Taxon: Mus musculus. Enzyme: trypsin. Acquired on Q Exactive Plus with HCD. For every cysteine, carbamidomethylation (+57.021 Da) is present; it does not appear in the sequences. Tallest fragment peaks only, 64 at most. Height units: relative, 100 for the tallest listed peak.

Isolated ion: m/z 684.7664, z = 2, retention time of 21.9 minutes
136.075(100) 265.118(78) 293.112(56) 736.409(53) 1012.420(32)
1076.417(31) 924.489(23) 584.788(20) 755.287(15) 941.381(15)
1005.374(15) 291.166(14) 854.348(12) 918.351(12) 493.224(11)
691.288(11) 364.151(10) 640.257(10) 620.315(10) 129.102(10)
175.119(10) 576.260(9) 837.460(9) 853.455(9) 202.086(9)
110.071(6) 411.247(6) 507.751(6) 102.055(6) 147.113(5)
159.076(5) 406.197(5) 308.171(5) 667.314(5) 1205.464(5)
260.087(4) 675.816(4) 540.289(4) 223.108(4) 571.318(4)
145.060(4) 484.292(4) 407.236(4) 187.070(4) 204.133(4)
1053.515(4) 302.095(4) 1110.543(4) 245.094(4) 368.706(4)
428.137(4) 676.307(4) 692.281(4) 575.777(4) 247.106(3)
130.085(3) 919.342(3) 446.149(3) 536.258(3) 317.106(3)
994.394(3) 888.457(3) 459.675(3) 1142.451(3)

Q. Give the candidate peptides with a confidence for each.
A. YEASYDM(+15.99)SDSGK
Confidence: near certain, 99%

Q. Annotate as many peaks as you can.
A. 147.113 y1; 204.133 y2; 291.166 y3; 406.197 y4; 493.224 y5; 640.257 y6; 755.287 y7; 918.351 y8; 459.675 y8++; 1005.374 y9; 1076.417 y10; 1205.464 y11; 293.112 b2; 364.151 b3; 129.102 y1-H2O; 130.085 y1-NH3; 576.260 y6-CH4SO; 691.288 y7-CH4SO; 854.348 y8-CH4SO; 941.381 y9-CH4SO; 1012.420 y10-CH4SO; 265.118 a2; 159.076 int AS; 102.055 imm(E); 136.075 imm(Y)
Probably co-isolated: SGDGESTPVEHVR (2+), giving 145.060 b2; 175.119 y1; 260.087 b3; 317.106 b4; 411.247 y3; 446.149 b5; 540.289 y4; 736.409 y6; 837.460 y7; 924.489 y8